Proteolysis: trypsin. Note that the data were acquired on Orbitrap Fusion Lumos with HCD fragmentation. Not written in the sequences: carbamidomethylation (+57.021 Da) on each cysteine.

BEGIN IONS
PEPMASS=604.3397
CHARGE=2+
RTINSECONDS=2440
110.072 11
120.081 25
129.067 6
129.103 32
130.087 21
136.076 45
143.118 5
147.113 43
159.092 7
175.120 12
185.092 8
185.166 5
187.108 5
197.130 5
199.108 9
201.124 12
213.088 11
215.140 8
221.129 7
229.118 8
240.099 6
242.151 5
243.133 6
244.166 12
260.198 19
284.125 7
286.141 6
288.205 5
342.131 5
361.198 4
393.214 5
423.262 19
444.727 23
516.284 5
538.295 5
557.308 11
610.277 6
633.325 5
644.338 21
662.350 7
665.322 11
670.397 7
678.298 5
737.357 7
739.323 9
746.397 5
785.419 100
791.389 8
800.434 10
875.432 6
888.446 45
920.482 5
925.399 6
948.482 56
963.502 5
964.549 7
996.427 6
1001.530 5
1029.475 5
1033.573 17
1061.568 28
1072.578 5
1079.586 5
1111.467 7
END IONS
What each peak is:
  147.113 y1
  260.198 y2
  423.262 y3
  538.295 y4
  964.549 y8
  557.308 b5
  670.397 b6
  785.419 b7
  393.214 b7++
  948.482 b8
  1061.568 b9
  129.103 y1-H2O
  130.087 y1-NH3
  920.482 a8
  1033.573 a9
  201.124 LD-CO internal
  229.118 LD internal
  136.076 imm. Y
Sequences that fit:
1. SREALLDYLK, 99%
PTMs: none; Mass error: +3.3 ppm; Matched intensity: 53%; Bonds covered: 6 of 9; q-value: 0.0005; Neutral mass: 1206.665 Da; Stretches of unproven order: S1-R2, E3-L5